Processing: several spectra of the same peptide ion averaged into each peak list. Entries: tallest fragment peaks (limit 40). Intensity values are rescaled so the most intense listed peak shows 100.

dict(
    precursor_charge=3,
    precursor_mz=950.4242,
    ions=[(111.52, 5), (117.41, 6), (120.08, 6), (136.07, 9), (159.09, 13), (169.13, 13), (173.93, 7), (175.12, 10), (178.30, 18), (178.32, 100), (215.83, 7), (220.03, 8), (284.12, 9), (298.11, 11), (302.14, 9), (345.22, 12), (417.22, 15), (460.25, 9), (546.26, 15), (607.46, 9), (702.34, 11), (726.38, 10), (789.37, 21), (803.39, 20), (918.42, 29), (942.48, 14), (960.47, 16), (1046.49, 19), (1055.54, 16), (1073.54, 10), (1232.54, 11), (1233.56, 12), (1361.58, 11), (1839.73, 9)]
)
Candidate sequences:
  LFM[Oxidation]M[Oxidation]FASPADMTLEWQESGVEGANR (prob. 30%)
  LFM[Oxidation]MFASPADM[Oxidation]TLEWQESGVEGANR (prob. 30%)
  LFMM[Oxidation]FASPADM[Oxidation]TLEWQESGVEGANR (prob. 30%)
Matched peaks (top candidate):
* 175.12 = y1 +R
* 417.22 = y4 +GAN
* 546.26 = y5 +E
* 702.34 = y7 +GV
* 789.37 = y8 +S
* 918.42 = y9 +E
* 1046.49 = y10 +Q
* 1232.54 = y11 +W
* 1361.58 = y12 +E
* 284.12 = int PAD
* 120.08 = imm F
* 159.09 = imm W
* 1233.56 = y11 13C

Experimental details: Organism of origin: Escherichia coli. Ions fragmented via HCD.